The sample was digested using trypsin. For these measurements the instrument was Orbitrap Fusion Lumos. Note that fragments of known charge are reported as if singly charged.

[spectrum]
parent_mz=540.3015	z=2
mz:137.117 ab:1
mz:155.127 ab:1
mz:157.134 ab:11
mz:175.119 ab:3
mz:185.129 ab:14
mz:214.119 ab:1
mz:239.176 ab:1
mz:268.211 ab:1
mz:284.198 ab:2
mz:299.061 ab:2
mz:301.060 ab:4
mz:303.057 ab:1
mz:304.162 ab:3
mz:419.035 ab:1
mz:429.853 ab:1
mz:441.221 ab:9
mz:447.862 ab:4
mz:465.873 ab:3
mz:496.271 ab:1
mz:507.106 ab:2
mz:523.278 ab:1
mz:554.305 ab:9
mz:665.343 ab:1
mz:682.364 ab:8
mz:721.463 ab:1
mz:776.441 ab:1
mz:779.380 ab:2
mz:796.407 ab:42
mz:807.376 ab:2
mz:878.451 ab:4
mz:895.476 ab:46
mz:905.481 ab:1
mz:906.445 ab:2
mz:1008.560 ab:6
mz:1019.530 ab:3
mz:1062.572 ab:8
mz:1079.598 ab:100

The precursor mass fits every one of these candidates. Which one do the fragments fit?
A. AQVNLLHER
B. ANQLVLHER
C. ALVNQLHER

ALVNQLHER, option C. The number of matched b and y ions is 7 for A, 7 for B and 12 for C.

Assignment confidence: 99%
Fragment matches: y1 175.119 | y2 304.162 | y3 441.221 | y4 554.305 | y5 682.364 | y6 796.407 | y7 895.476 | y8 1008.560 | b2 185.129 | b3 284.198 | b7 776.441 | b8 905.481 | y5-NH3 665.343 | y6-NH3 779.380 | y7-NH3 878.451 | y8-NH3^2 496.271 | a2 157.134 | prec 1079.598 | internal VN 214.119